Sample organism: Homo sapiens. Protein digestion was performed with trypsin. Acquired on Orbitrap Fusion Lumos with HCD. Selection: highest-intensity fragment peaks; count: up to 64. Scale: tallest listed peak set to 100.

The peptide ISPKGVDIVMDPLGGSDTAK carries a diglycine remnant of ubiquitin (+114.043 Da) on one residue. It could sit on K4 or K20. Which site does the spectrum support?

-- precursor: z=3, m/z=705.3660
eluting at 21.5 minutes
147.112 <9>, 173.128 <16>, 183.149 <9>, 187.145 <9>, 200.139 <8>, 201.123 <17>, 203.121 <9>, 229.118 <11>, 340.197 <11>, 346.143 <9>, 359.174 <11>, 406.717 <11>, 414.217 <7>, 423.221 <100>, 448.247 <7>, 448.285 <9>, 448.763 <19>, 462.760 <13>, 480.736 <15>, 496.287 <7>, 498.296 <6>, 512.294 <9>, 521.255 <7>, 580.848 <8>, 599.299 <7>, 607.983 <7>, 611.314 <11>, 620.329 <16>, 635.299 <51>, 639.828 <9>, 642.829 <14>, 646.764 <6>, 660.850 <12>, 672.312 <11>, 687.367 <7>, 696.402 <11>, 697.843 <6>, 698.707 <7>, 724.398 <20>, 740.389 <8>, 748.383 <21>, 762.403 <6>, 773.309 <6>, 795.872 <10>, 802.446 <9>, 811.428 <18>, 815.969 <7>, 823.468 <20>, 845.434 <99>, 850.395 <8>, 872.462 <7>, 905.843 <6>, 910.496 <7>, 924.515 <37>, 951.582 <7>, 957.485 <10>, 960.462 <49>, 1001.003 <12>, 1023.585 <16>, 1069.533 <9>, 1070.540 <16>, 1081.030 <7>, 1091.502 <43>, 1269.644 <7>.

The modification lies on K4, hence ISPK[GG]GVDIVMDPLGGSDTAK. The observation of y(9)²⁺ at 423.221, y(9) at 845.434 and y(10) at 960.462 is consistent with K4 and inconsistent with K20.

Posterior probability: 99%
Peak annotations:
423.221	y(9)²⁺
845.434	y(9)
635.299	y(7)
960.462	y(10)
1091.502	y(11)
924.515	b(8)
748.383	y(8)
724.398	internal PK[GG]GVDI
811.428	b(7)
201.123	b(2)
1023.585	b(9)
173.128	a(2)
480.736	y(10)²⁺
462.760	b(8)²⁺
1001.003	y(19)²⁺
696.402	b(6)
229.118	internal DI
340.197	internal PK[GG]
611.314	internal PK[GG]GVD
957.485	y(18)²⁺
346.143	internal VMD
512.294	b(9)²⁺
147.112	y(1)
200.139	y(2)-H2O
740.389	b(13)²⁺
496.287	internal PK[GG]GV
521.255	y(5)
1269.644	b(11)
414.217	y(9)-H2O²⁺